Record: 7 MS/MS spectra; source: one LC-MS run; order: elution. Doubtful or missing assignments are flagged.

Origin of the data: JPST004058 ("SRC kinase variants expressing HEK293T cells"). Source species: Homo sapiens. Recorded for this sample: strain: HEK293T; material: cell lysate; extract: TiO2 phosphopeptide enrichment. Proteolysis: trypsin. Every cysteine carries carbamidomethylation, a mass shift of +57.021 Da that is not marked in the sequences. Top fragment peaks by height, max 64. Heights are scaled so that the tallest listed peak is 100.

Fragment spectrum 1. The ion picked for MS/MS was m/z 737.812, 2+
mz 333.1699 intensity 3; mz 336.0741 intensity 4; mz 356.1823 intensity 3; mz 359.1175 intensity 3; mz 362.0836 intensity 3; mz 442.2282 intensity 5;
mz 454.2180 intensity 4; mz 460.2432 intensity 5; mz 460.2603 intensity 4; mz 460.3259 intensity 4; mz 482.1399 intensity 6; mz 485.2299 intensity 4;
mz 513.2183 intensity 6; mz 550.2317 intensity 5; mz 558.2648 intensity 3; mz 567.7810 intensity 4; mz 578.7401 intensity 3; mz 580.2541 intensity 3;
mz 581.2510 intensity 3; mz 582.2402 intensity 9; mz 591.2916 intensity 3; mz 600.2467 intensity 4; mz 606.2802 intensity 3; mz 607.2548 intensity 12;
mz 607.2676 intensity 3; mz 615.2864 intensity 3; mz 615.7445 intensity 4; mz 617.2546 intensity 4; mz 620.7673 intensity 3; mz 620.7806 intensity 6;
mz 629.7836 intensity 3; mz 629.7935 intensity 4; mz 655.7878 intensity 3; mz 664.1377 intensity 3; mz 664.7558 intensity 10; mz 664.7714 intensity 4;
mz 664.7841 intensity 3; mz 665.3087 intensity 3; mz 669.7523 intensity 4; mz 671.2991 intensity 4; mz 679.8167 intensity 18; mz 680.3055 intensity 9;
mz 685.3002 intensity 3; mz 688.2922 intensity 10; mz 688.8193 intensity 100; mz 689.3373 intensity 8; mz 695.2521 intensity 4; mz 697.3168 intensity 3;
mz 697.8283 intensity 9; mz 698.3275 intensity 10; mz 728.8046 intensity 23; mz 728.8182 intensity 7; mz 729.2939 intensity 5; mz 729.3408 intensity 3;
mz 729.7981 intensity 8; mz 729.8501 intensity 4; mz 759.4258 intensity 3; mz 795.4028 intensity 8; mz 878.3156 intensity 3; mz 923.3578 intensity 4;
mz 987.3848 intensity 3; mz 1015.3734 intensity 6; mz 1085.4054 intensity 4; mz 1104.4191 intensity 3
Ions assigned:
y4 460.2432
y7 795.4028
y9²⁺ 550.2317
y10²⁺ 578.7401
y11²⁺ 607.2548
b5 513.2183
b8 878.3156
b9 1015.3734
b11²⁺ 600.2467
b12²⁺ 664.7558
y3-NH3 356.1823
y4-H2O 442.2282
y11-H3PO4²⁺ 558.2648
y12-H3PO4²⁺ 615.2864
b6-H3PO4 582.2402
a9 987.3848
precursor-H3PO4²⁺ 688.8193
precursor-H2O²⁺ 728.8046
precursor-NH3²⁺ 729.2939
int. GHS[Phospho] 362.0836
precursor-NH3²⁺ M+1 729.7981
Putative IDs:
1. FNGGHS[Phospho]PTHSPEK 0.98

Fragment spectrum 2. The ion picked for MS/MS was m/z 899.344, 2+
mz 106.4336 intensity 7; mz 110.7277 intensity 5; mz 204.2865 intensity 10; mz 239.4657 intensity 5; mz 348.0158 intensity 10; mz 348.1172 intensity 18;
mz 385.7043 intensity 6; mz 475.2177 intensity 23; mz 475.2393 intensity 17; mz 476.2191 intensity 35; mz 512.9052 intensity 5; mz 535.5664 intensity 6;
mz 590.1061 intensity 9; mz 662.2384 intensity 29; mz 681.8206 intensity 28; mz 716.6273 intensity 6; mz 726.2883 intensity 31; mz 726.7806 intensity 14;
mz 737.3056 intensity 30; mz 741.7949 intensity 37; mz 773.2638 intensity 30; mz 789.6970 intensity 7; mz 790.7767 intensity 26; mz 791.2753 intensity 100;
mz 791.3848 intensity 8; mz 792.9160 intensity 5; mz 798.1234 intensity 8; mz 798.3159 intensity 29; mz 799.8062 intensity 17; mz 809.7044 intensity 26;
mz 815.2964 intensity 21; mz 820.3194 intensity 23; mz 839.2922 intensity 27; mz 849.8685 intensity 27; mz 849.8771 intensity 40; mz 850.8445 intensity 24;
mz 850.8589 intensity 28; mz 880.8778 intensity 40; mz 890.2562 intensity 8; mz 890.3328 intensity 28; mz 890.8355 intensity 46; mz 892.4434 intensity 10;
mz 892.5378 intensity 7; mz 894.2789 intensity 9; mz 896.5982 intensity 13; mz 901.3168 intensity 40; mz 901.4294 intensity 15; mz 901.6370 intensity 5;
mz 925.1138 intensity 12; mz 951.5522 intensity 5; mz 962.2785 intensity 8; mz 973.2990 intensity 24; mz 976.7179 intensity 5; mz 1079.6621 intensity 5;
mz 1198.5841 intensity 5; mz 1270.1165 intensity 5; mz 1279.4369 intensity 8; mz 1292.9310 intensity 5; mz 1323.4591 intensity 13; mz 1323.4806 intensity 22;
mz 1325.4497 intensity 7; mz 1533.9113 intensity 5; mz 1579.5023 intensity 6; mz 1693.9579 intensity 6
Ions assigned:
y6 820.3194
y9 1323.4591
y9²⁺ 662.2384
y10²⁺ 726.2883
y12²⁺ 798.3159
b5 475.2177
b7 815.2964
precursor-H2O²⁺ 890.3328
precursor-NH3²⁺ 890.8355
Putative IDs:
1. SDSGKPY[Phospho]YY[Phospho]NSQTK 0.80

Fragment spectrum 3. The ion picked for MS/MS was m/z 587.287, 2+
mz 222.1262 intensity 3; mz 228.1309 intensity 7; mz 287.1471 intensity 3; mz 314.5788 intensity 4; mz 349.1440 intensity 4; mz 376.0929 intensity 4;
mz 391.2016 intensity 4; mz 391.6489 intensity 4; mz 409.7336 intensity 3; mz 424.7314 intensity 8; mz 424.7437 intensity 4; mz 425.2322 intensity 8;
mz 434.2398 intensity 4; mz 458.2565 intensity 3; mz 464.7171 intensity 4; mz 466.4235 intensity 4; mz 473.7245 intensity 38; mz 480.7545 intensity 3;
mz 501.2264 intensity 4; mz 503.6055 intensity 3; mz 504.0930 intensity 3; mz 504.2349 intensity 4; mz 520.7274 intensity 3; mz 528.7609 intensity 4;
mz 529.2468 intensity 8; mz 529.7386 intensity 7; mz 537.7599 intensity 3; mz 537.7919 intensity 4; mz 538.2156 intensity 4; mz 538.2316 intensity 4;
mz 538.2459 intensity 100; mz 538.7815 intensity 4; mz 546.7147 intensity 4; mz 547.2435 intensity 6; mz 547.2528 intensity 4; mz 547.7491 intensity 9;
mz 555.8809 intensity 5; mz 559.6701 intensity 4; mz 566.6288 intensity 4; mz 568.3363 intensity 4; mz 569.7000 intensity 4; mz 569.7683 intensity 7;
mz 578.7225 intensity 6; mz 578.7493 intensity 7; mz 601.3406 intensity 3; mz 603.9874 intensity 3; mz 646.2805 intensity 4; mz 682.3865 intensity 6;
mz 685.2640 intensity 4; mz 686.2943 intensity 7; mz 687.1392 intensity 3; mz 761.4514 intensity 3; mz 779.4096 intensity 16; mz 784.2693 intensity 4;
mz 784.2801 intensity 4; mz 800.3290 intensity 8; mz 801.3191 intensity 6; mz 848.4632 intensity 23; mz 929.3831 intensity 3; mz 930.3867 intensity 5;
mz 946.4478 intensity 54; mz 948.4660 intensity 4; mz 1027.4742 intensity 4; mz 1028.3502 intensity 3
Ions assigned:
y6 682.3865
y8 946.4478
y8²⁺ 473.7245
y9²⁺ 537.7599
b2 228.1309
b9 1027.4742
y8-H3PO4 848.4632
y8-H3PO4²⁺ 424.7314
y8-H2O²⁺ 464.7171
y9-H2O²⁺ 528.7609
y9-NH3²⁺ 529.2468
y8-H3PO4²⁺ M+1 425.2322
Putative IDs:
1. VQPS[Phospho]PTVHTK 0.85
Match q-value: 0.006

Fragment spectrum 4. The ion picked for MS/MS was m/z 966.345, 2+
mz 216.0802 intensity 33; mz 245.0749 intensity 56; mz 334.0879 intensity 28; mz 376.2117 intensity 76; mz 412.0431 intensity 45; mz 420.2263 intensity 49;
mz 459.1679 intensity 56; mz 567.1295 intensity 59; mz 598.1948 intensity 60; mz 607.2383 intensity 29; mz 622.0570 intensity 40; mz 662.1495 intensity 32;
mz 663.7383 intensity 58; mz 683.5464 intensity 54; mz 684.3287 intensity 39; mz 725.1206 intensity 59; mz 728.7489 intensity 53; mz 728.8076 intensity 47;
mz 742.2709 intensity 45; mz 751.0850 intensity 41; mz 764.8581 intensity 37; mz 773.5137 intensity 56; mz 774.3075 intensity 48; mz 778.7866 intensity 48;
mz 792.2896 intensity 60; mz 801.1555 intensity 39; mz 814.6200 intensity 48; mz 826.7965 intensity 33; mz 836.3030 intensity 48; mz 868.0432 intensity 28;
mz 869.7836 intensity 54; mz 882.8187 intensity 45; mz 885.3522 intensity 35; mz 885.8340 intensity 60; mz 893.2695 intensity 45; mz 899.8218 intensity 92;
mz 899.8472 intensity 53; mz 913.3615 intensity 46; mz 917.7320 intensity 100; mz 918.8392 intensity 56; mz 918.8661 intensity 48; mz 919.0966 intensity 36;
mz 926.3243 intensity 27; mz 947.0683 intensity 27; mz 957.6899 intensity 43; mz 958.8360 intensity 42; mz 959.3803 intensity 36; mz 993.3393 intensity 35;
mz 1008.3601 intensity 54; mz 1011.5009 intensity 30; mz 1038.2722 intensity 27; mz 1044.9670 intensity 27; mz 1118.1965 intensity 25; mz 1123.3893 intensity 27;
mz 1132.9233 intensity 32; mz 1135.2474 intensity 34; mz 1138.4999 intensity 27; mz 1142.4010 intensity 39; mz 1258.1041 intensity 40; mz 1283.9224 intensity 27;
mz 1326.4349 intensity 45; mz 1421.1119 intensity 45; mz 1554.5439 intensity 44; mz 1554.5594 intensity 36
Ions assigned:
y7 792.2896
b14 1326.4349
b14²⁺ 663.7383
b16 1554.5594
b18²⁺ 899.8218
y2-H2O 245.0749
y4-H2O 459.1679
b11-H3PO4 913.3615
b11-H2O 993.3393
b12-NH3 1123.3893
b16-H3PO4²⁺ 728.8076
b17-NH3²⁺ 826.7965
Putative IDs:
1. RGGGSGGGEES[Phospho]EGEEVDED 0.45
2. RGGGS[Phospho]GGGEESEGEEVDED 0.45
Same sequence; the site is what is uncertain.

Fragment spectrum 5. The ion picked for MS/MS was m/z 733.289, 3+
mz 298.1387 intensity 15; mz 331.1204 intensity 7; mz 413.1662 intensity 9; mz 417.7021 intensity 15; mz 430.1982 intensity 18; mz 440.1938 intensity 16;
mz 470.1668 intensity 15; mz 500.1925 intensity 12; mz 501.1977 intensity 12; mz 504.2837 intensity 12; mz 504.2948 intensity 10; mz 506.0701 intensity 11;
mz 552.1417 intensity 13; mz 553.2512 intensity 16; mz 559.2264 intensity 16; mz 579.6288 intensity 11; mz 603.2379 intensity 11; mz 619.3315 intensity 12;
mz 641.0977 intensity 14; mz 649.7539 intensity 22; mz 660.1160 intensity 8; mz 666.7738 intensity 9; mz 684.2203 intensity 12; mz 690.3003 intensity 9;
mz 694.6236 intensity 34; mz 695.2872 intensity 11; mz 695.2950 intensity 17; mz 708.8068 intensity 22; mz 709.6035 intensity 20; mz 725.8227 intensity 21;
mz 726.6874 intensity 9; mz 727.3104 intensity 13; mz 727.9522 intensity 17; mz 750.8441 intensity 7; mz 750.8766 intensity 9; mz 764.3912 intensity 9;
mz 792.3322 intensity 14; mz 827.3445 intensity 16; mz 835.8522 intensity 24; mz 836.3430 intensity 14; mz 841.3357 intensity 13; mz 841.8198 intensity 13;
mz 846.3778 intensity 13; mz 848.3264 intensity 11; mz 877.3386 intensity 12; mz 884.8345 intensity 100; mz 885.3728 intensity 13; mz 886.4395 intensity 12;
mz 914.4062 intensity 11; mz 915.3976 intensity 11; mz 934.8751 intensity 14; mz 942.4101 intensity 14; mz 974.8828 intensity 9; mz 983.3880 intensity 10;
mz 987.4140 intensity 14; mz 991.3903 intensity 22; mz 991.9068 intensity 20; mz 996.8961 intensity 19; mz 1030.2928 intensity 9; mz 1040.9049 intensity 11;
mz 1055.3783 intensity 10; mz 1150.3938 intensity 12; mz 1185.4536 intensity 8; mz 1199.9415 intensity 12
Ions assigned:
y4 504.2837
y7²⁺ 417.7021
y14²⁺ 841.3357
y15²⁺ 884.8345
y17²⁺ 991.3903
b3 331.1204
b4 430.1982
y10-H2O 1185.4536
y10-H3PO4²⁺ 553.2512
y14-H3PO4²⁺ 792.3322
y15-H3PO4²⁺ 835.8522
y16-H3PO4²⁺ 885.3728
y17-H3PO4²⁺ 942.4101
b4-NH3 413.1662
b5-NH3 500.1925
b8-H2O 848.3264
Putative IDs:
1. TDNVSDFSES[Phospho]SDSENSNKR 0.30
2. TDNVSDFSESS[Phospho]DSENSNKR 0.30
3. TDNVSDFSESSDS[Phospho]ENSNKR 0.15
4. TDNVSDFSESSDSENS[Phospho]NKR 0.05
Same sequence; the site is what is uncertain.

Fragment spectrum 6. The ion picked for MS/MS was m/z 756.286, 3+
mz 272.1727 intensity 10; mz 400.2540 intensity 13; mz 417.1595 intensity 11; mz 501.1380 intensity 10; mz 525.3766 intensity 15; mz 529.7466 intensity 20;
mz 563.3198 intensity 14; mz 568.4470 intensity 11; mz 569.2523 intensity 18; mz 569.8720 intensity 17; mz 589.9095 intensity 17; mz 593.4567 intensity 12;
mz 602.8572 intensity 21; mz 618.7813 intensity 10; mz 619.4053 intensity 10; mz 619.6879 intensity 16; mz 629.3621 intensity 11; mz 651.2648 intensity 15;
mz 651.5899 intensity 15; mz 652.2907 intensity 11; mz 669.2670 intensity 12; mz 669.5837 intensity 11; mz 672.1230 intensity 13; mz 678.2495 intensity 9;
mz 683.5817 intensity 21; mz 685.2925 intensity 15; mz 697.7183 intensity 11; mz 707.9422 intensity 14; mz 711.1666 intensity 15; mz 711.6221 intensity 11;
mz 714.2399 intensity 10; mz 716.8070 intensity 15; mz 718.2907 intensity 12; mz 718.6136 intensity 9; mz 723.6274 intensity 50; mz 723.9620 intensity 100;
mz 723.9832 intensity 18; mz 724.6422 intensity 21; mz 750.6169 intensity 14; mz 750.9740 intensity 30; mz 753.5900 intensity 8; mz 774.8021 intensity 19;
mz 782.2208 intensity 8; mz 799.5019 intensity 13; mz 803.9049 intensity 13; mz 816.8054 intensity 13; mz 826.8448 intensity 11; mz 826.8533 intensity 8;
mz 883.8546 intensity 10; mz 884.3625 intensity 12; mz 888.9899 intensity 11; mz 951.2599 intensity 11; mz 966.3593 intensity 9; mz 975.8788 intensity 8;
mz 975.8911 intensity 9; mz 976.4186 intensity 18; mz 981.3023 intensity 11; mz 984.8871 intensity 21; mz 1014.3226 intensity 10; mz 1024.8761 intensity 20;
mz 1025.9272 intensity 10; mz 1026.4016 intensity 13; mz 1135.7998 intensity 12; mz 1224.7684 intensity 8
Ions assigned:
y2 272.1727
y10²⁺ 651.2648
b10 966.3593
precursor-H3PO4³⁺ 723.6274
precursor-NH3³⁺ 750.6169
precursor-H3PO4³⁺ M+1 723.9620
Putative IDs:
1. SSESSCGVDGDY[Phospho]EDAELNPR 0.50

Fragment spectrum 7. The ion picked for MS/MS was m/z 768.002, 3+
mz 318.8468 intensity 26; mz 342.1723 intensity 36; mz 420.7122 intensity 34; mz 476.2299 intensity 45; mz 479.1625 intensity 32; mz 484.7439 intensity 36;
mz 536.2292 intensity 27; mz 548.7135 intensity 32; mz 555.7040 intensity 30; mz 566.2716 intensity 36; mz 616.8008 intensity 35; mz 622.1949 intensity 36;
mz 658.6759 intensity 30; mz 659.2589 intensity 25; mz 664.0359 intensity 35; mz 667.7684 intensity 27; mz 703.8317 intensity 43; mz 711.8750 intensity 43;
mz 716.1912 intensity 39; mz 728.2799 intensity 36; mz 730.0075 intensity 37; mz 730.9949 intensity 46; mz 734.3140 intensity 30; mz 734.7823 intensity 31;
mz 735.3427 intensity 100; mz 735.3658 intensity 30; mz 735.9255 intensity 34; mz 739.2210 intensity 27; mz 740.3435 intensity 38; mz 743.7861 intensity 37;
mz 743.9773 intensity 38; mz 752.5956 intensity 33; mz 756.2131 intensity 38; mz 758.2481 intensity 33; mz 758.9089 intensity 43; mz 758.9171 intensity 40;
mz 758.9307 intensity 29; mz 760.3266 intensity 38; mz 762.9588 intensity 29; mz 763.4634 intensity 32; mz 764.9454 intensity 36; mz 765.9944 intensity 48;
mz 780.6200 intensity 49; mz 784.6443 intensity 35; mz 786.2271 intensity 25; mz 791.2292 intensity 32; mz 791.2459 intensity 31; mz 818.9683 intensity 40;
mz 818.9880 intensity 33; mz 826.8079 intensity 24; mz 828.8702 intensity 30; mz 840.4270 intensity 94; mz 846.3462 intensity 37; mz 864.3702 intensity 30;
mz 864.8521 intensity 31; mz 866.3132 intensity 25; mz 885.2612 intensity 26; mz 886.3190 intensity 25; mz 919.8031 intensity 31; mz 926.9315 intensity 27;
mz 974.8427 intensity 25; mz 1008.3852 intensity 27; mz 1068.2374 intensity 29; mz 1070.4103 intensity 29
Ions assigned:
y8 840.4270
y8²⁺ 420.7122
y9²⁺ 484.7439
y10²⁺ 566.2716
y11²⁺ 616.8008
b9²⁺ 479.1625
b10 1070.4103
b12²⁺ 667.7684
y9-NH3²⁺ 476.2299
b12-NH3²⁺ 659.2589
b16-H2O²⁺ 864.3702
b16-NH3²⁺ 864.8521
precursor-H3PO4³⁺ 735.3427
Putative IDs:
1. RAGSSGNS[Phospho]CITYQPSVSGEHK 0.40
2. RAGS[Phospho]SGNSCITYQPSVSGEHK 0.25
3. RAGSS[Phospho]GNSCITYQPSVSGEHK 0.25
Same sequence; the site is what is uncertain.